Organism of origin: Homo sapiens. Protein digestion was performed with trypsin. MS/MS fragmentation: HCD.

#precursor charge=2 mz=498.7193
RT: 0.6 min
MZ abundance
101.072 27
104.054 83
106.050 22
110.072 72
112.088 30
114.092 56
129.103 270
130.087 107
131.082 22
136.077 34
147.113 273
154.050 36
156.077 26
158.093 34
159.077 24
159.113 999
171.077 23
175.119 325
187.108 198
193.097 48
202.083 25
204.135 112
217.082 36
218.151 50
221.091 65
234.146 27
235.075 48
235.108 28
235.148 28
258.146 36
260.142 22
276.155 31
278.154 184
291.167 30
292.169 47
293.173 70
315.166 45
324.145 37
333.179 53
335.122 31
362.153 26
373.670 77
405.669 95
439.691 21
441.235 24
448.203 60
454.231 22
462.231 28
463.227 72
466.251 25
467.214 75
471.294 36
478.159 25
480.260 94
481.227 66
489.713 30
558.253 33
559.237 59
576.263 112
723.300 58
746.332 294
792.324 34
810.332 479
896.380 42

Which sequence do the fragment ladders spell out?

From precursor m/z 498.7193 and charge 2+, the neutral mass comes to 995.424 Da.

For the y series, read from the C-terminus and start from water plus a proton (19.018):
y1 147.113: +128.095 = K
y2 204.135: +57.022 = G
y3 333.179: +129.044 = E
y4 448.203: +115.024 = D
y5 576.263: +128.060 = Q
y6 723.300: +147.037 = M(+15.99)
y7 810.332: +87.032 = S
Remaining mass between the last y ion and MH+: 186.10 = a gap (could be S + V, in either order)

Combined: <gap 186.10>SM[+15.9949]QDEGK. These steps give only the mass of each gap.

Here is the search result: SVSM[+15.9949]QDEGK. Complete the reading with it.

SV accounts for the 186.10 gap (calc. 186.100).
Whole peptide: calculated 995.423 Da, measured 995.424.

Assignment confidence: 99%
Peak assignments:
- 147.113: y1 +K
- 204.135: y2 +G
- 333.179: y3 +E
- 448.203: y4 +D
- 576.263: y5 +Q
- 723.300: y6 +M[+15.9949]
- 362.153: y6++
- 810.332: y7 +S
- 405.669: y7++
- 187.108: b2 +SV
- 129.103: y1-H2O
- 130.087: y1-NH3
- 315.166: y3-H2O
- 558.253: y5-H2O
- 559.237: y5-NH3
- 746.332: y7-CH4SO
- 792.324: y7-H2O
- 373.670: y7-CH4SO++
- 159.113: a2
- 489.713: p-H2O++
- 235.075: int. SM[+15.9949]
- 478.159: int. SM[+15.9949]QD
- 101.072: immonium Q
- 104.054: immonium M